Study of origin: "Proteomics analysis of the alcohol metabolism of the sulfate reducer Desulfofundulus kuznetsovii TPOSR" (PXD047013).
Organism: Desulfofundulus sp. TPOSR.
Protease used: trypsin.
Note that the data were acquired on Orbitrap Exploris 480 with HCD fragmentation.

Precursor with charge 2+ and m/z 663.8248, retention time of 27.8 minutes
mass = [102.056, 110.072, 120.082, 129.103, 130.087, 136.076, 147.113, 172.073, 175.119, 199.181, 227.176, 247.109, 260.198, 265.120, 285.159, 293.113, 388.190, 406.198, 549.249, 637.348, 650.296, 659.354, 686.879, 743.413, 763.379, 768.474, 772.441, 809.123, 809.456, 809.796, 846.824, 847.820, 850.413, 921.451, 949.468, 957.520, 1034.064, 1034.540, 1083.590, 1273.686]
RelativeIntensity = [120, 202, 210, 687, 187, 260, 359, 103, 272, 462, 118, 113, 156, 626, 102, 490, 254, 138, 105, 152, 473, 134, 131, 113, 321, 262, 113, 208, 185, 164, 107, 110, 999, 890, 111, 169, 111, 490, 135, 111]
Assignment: EYLASLTMNER
Reliability: 99%
PTMs: none
Elemental formula: C56H91N15O20S
Calculated monoisotopic mass: 1325.6286 Da
Precursor error: +4.9 ppm
Bonds covered: 7 of 10
Precursor neutral mass: 1325.635 Da
Order taken from the database: E1-Y2, M8-E10
Fragment assignments:
175.12: y1
549.25: y4
650.30: y5
763.38: y6
850.41: y7
921.45: y8
1034.54: y9
293.11: b2
406.20: b3
388.19: b3-18
102.06: a1
265.12: a2
136.08: Imm-Y